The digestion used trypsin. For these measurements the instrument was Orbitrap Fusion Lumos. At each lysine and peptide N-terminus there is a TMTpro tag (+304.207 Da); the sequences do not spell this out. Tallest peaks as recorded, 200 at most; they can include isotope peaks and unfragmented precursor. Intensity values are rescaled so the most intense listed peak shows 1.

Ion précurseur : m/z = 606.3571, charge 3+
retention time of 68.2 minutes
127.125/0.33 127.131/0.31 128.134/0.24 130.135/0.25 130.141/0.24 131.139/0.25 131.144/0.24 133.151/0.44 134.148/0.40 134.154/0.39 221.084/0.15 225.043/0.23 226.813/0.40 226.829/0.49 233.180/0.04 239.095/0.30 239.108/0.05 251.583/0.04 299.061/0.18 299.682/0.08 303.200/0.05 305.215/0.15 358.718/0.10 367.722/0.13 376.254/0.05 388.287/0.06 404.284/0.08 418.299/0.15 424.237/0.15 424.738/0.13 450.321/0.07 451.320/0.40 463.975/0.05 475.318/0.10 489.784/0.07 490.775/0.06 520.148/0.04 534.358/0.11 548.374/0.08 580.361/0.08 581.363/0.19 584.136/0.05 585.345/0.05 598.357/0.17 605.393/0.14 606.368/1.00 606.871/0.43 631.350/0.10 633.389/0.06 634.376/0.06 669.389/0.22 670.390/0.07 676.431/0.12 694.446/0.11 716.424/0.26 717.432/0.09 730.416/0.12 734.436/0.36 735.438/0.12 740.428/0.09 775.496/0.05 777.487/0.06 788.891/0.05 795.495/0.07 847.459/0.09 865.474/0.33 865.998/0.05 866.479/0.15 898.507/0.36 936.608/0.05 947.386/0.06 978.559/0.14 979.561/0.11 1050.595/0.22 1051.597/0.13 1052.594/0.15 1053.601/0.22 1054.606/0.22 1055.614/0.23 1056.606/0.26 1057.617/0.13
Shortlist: {"AVTGTMLVAAM[+15.9949]K": "confident"}
Elemental formula: C67[13C]14H143N15[15N]4O22S2; Mass error: +2.6 ppm; Intensity explained: 47%; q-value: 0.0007; Precursor neutral mass: 1816.049 Da; Order taken from the database: T3-G4
Assigned peaks: reporter (127.125); reporter (127.131); reporter (128.134); reporter (130.135); reporter (130.141); reporter (131.139); reporter (131.144); reporter (133.151); reporter (134.148); reporter (134.154); y2++ (299.682); tag ion (305.215); b1 (376.254); y1 (451.320); b2 (475.318); y2-CH4SO (534.358); a3 (548.374); y2 (598.357); a4 (605.393); b4 (633.389); y3 (669.389); y3 isotope (670.390); y4-CH4SO (676.431); b5-H2O (716.424); b5-H2O isotope (717.432); b5 (734.436); b5 isotope (735.438); y4 (740.428); y5-CH4SO (775.496); b6-H2O (847.459); b6 (865.474); b6 isotope (866.479); b7 (978.559); b7 isotope (979.561)